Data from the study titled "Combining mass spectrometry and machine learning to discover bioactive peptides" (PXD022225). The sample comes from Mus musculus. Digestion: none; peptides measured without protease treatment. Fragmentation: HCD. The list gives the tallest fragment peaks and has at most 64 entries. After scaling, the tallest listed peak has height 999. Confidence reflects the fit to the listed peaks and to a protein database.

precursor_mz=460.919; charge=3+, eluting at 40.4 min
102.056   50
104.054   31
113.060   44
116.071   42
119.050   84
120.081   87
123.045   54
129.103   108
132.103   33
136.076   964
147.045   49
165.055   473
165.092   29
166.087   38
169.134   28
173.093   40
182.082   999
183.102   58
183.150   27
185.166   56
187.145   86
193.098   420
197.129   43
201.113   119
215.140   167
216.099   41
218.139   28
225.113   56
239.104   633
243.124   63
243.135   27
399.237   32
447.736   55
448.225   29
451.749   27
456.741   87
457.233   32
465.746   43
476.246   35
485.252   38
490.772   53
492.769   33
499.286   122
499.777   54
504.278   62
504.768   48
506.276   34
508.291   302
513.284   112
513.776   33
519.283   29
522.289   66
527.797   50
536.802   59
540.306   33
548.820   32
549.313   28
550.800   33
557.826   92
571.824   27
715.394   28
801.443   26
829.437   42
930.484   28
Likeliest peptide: ELRKGMNTLVGY, 99%
Chemical formula: C60H101N17O18S | Explained intensity: 51% | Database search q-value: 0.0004 | Species: Mus musculus | Precursor neutral mass: 1379.735 Da | Order taken from the database: E1-L2, K4-M6
Peak assignments:
102.056   50 (a1)
104.054   31 (M immonium)
113.060   44 (unassigned)
116.071   42 (unassigned)
119.050   84 (unassigned)
120.081   87 (unassigned)
123.045   54 (unassigned)
129.103   108 (unassigned)
132.103   33 (unassigned)
136.076   964 (Y immonium)
147.045   49 (unassigned)
165.055   473 (unassigned)
165.092   29 (unassigned)
166.087   38 (unassigned)
169.134   28 (unassigned)
173.093   40 (unassigned)
182.082   999 (y1)
183.102   58 (unassigned)
183.150   27 (unassigned)
185.166   56 (unassigned)
187.145   86 (unassigned)
193.098   420 (unassigned)
197.129   43 (unassigned)
201.113   119 (unassigned)
215.140   167 (a2)
216.099   41 (int. NT)
218.139   28 (unassigned)
225.113   56 (unassigned)
239.104   633 (y2)
243.124   63 (unassigned)
243.135   27 (b2)
399.237   32 (b3)
447.736   55 (unassigned)
448.225   29 (unassigned)
451.749   27 (unassigned)
456.741   87 (b8-H2O²⁺)
457.233   32 (b8-NH3²⁺)
465.746   43 (b8²⁺)
476.246   35 (unassigned)
485.252   38 (unassigned)
490.772   53 (unassigned)
492.769   33 (unassigned)
499.286   122 (unassigned)
499.777   54 (unassigned)
504.278   62 (unassigned)
504.768   48 (unassigned)
506.276   34 (unassigned)
508.291   302 (unassigned)
513.284   112 (b9-H2O²⁺)
513.776   33 (b9-NH3²⁺)
519.283   29 (unassigned)
522.289   66 (b9²⁺)
527.797   50 (unassigned)
536.802   59 (unassigned)
540.306   33 (unassigned)
548.820   32 (unassigned)
549.313   28 (unassigned)
550.800   33 (unassigned)
557.826   92 (unassigned)
571.824   27 (b10²⁺)
715.394   28 (b6)
801.443   26 (a7)
829.437   42 (b7)
930.484   28 (b8)